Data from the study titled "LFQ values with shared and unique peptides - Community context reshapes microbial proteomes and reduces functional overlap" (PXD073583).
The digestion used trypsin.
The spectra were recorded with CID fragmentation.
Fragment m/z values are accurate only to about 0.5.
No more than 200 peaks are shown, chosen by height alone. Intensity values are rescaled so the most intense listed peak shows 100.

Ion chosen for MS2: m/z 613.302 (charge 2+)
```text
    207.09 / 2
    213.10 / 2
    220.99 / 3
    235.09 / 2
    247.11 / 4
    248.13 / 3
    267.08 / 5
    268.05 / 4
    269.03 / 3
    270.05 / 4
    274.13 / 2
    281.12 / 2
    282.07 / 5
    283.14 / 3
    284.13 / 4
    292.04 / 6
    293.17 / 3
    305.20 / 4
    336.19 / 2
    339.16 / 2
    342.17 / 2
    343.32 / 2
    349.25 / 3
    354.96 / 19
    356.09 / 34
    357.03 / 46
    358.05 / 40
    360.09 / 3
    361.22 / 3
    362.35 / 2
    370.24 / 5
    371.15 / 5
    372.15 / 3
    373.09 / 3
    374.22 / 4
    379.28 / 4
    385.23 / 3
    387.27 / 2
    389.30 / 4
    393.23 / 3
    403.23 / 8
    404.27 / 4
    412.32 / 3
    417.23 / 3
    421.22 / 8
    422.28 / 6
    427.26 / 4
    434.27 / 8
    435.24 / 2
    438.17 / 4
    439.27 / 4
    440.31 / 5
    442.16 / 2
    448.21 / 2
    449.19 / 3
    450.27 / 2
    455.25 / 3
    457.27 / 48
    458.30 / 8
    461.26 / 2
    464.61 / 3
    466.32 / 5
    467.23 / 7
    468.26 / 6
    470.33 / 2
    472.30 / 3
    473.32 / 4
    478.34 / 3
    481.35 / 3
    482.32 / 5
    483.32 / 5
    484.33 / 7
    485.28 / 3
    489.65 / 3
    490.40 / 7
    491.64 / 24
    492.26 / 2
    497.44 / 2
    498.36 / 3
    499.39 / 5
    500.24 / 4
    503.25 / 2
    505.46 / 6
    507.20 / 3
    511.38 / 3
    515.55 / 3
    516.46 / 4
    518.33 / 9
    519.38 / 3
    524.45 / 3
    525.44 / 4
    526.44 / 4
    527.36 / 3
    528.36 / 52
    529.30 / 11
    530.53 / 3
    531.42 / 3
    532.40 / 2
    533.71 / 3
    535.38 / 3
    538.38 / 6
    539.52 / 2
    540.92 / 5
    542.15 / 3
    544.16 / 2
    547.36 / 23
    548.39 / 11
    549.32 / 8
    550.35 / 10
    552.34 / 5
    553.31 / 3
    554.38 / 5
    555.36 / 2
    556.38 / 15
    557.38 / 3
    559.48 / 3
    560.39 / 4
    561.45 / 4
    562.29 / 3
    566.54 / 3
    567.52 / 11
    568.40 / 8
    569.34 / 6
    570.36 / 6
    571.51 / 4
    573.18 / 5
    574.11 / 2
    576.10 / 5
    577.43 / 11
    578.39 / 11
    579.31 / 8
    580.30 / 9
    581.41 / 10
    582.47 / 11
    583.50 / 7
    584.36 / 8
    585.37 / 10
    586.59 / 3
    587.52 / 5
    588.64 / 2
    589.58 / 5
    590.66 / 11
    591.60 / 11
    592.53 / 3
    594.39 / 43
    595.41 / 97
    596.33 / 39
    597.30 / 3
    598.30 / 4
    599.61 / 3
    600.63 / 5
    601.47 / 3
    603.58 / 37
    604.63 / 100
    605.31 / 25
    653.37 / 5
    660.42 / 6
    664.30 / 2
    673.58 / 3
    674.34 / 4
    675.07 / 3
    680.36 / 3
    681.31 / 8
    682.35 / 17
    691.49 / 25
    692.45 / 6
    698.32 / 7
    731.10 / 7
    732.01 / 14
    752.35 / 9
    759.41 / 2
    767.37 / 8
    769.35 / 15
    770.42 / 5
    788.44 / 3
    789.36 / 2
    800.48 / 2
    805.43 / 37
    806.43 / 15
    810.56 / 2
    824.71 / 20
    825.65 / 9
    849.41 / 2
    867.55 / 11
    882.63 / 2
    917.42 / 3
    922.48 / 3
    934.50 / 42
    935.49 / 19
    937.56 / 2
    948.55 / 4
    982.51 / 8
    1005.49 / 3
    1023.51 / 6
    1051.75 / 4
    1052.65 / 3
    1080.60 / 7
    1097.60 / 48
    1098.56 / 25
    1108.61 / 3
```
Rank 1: KYENYAPANR
Probability correct: 99%
Runners-up: -
PTMs: none; Calculated monoisotopic mass: 1224.5887 Da; Bond coverage: 7 of 9; From protein: Radical SAM superfamily enzyme, MoaA/NifB/PqqE/SkfB family (SAMN02745229_00453, A0A1M5T0C9); Precursor neutral mass: 1224.589 Da; Order not fixed by the main ion series: P7-A8, N9-R10
Ion assignments:
393.23 → a3
403.23 → b3-H2O
421.22 → b3
457.27 → y4
458.30 → y4 13C
518.33 → b4-NH3
519.38 → b4-NH3 13C
528.36 → y5
529.30 → y5 13C
535.38 → b4
604.63 → precursor-H2O++
680.36 → b5-H2O
681.31 → b5-NH3
691.49 → y6
692.45 → y6 13C
698.32 → b5
752.35 → b6-NH3
769.35 → b6
770.42 → b6 13C
805.43 → y7
806.43 → y7 13C
849.41 → b7-NH3
934.50 → y8
935.49 → y8 13C
937.56 → b8
1097.60 → y9
1098.56 → y9 13C